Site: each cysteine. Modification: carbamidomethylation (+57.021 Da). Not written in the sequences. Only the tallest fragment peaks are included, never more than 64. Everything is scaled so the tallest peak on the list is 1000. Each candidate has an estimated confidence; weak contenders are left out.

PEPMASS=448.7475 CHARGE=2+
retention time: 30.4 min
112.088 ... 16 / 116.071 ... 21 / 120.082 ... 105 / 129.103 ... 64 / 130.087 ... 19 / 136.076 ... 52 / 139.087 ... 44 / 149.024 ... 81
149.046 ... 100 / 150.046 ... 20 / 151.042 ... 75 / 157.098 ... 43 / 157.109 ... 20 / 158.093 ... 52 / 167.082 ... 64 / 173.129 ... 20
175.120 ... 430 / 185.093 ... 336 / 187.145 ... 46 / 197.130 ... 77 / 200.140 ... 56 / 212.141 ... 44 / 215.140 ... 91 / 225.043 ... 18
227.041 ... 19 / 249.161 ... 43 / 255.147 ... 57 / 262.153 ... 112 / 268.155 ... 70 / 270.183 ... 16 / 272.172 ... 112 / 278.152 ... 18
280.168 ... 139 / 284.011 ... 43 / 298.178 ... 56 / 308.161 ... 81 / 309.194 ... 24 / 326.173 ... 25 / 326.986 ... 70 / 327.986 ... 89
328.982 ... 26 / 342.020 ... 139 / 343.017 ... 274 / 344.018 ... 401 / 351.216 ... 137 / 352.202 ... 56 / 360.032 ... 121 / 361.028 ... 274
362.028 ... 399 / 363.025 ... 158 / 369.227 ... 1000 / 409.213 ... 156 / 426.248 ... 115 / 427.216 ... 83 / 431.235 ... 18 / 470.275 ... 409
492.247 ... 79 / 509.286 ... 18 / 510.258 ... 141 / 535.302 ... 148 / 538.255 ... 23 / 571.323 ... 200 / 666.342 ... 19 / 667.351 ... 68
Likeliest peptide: (pyro)-QTLTTPPR
Reliability: 0.99
Mods: cyclisation to pyroglutamate on the N-terminus; Theoretical neutral mass: 895.4763 Da; From protein: ATM interactor (ATMIN, O43313); Residues: 282-289; Taxon: Homo sapiens; Observed mass: 895.480 Da; Stretches of unproven order: Q1-L3
Peak annotations:
ion	m/z
immonium R-NH3	112.088
y1-H2O	157.109
y1-NH3	158.093
y1	175.120
a2	185.093
int. TL-CO	187.145
int. TL-H2O	197.130
int. TL	215.140
y2-NH3	255.147
y2	272.172
a3	298.178
b3-H2O	308.161
b3	326.173
y3-H2O	351.216
y3-NH3	352.202
y3	369.227
b4-H2O	409.213
y4	470.275
b5-H2O	510.258
y5	571.323

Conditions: The sample was sourced from Homo sapiens. Digest: trypsin. Frag. method: HCD.